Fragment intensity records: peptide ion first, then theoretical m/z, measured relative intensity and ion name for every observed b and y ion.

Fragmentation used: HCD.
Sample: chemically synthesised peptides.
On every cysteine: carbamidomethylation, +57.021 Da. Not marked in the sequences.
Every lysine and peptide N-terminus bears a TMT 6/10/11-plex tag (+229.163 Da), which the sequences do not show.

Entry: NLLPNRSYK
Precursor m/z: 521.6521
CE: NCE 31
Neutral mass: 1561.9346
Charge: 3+
| Product m/z | intensity | label |
| ----- | ----- | ----- |
| 344.213 | 20 | b1 |
| 376.276 | 40 | y1 |
| 457.297 | 60 | b2 |
| 469.293 | 40 | b6++ |
| 497.288 | 20 | y6++ |
| 539.339 | 20 | y2 |
| 553.830 | 20 | y7++ |
| 570.381 | 100 | b3 |
| 610.372 | 40 | y8++ |
| 626.371 | 60 | y3 |

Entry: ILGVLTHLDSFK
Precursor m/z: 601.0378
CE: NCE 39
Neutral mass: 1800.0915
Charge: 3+
| Product m/z | intensity | label |
| ----- | ----- | ----- |
| 343.254 | 25 | b1 |
| 376.276 | 35 | y1 |
| 456.338 | 19 | b2 |
| 482.313 | 13 | b7++ |
| 488.277 | 13 | y6++ |
| 513.360 | 59 | b3 |
| 523.344 | 23 | y2 |
| 538.801 | 1 | y7++ |
| 538.855 | 2 | b8++ |
| 596.369 | 10 | b9++ |
| 610.376 | 74 | y3 |
| 612.428 | 100 | b4 |
| 639.885 | 2 | b10++ |
| 725.403 | 85 | y4 |
| 725.512 | 60 | b5 |
| 729.930 | 1 | y11++ |
| 826.560 | 74 | b6 |
| 838.487 | 61 | y5 |
| 963.619 | 2 | b7 |
| 975.546 | 10 | y6 |
| 1076.594 | 4 | y7 |
| 1189.678 | 1 | y8 |

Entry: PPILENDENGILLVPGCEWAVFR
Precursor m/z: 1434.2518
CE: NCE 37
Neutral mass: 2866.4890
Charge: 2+
| Product m/z | intensity | label |
| ----- | ----- | ----- |
| 175.119 | 20 | y1 |
| 322.187 | 7 | y2 |
| 327.223 | 8 | b1 |
| 492.293 | 6 | y4 |
| 537.360 | 46 | b3 |
| 650.444 | 35 | b4 |
| 678.372 | 23 | y5 |
| 779.486 | 25 | b5 |
| 893.529 | 8 | b6 |
| 967.445 | 7 | y7 |
| 1008.556 | 30 | b7 |
| 1121.520 | 100 | y9 |
| 1137.599 | 9 | b8 |
| 1220.588 | 22 | y10 |
| 1251.642 | 8 | b9 |
| 1308.663 | 21 | b10 |
| 1333.672 | 8 | y11 |
| 1446.756 | 13 | y12 |
| 1534.831 | 10 | b12 |
| 1616.862 | 7 | y14 |
| 1647.916 | 6 | b13 |
| 1746.984 | 7 | b14 |

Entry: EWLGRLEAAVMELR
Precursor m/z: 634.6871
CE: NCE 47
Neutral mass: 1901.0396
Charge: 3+
| Product m/z | intensity | label |
| ----- | ----- | ----- |
| 175.119 | 100 | y1 |
| 288.203 | 94 | y2 |
| 359.213 | 55 | b1 |
| 417.246 | 6 | y3 |
| 436.253 | 11 | b5++ |
| 545.292 | 48 | b2 |
| 548.286 | 13 | y4 |
| 557.316 | 19 | b7++ |
| 592.835 | 26 | b8++ |
| 628.353 | 49 | b9++ |
| 647.354 | 11 | y5 |
| 658.376 | 24 | b3 |
| 677.888 | 16 | b10++ |
| 715.398 | 13 | b4 |
| 718.392 | 14 | y6 |
| 743.408 | 6 | b11++ |
| 772.424 | 4 | y13++ |
| 789.429 | 17 | y7 |
| 918.471 | 12 | y8 |
| 1031.555 | 9 | y9 |
| 1184.662 | 3 | b8 |
| 1255.700 | 4 | b9 |

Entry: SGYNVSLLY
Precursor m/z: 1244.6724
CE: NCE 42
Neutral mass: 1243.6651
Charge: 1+
| Product m/z | intensity | label |
| ----- | ----- | ----- |
| 295.165 | 1 | y2 |
| 317.202 | 28 | b1 |
| 374.224 | 46 | b2 |
| 537.287 | 48 | b3 |
| 651.330 | 100 | b4 |
| 750.398 | 20 | b5 |
| 837.430 | 13 | b6 |

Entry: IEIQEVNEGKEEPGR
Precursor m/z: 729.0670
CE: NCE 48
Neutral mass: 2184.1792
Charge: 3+
| Product m/z | intensity | label |
| ----- | ----- | ----- |
| 175.119 | 58 | y1 |
| 232.140 | 6 | y2 |
| 294.143 | 3 | y5++ |
| 329.193 | 100 | y3 |
| 343.254 | 42 | b1 |
| 458.236 | 10 | y4 |
| 472.297 | 82 | b2 |
| 501.283 | 1 | y7++ |
| 585.381 | 22 | b3 |
| 587.278 | 3 | y5 |
| 713.440 | 15 | b4 |
| 842.482 | 11 | b5 |
| 941.551 | 3 | b6 |
| 1001.558 | 3 | y7 |

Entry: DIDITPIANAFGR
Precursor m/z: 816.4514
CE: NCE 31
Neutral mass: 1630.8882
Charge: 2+
| Product m/z | intensity | label |
| ----- | ----- | ----- |
| 175.119 | 12 | y1 |
| 232.140 | 3 | y2 |
| 345.197 | 45 | b1 |
| 379.209 | 4 | y3 |
| 450.246 | 5 | y4 |
| 458.281 | 19 | b2 |
| 564.289 | 4 | y5 |
| 573.308 | 100 | b3 |
| 635.326 | 6 | y6 |
| 686.392 | 29 | b4 |
| 787.440 | 53 | b5 |
| 845.463 | 47 | y8 |
| 884.493 | 2 | b6 |
| 946.510 | 29 | y9 |
| 997.577 | 11 | b7 |
| 1059.595 | 62 | y10 |
| 1068.614 | 7 | b8 |
| 1174.621 | 25 | y11 |
| 1182.657 | 5 | b9 |
| 1253.694 | 5 | b10 |
| 1287.706 | 22 | y12 |
| 1457.784 | 5 | b12 |

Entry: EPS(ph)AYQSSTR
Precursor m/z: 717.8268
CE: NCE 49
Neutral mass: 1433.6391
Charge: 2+
| Product m/z | intensity | label |
| ----- | ----- | ----- |
| 175.119 | 72 | y1 |
| 276.167 | 15 | y2 |
| 359.213 | 100 | b1 |
| 363.199 | 9 | y3 |
| 450.231 | 14 | y4 |
| 456.266 | 8 | b2 |
| 578.289 | 8 | y5 |
| 741.353 | 6 | y6 |
| 812.390 | 6 | y7 |